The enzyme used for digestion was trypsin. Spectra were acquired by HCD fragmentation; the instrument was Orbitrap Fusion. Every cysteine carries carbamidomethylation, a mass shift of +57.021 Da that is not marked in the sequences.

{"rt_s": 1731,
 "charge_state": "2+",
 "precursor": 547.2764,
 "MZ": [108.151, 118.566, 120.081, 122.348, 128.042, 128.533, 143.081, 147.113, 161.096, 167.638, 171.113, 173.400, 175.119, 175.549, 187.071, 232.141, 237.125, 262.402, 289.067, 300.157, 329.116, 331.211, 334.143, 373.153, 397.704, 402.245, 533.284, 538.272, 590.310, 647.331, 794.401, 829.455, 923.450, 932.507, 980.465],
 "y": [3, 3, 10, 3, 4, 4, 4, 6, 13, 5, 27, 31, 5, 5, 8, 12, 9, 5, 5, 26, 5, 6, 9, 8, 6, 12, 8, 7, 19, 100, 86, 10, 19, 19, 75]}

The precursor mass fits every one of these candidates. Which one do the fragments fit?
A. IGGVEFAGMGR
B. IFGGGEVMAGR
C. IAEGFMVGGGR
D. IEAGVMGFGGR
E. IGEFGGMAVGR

The answer is IGEFGGMAVGR, option E.

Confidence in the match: confident, 99%
Peak assignments: y1 175.119; y2 232.141; y3 331.211; y4 402.245; y5 533.284; y6 590.310; y7 647.331; y8 794.401; y8^2+ 397.704; y9 923.450; y10 980.465; b2 171.113; b3 300.157; prec-H2O^2+ 538.272; internal GE 187.071; internal GEF 334.143; imm. F 120.081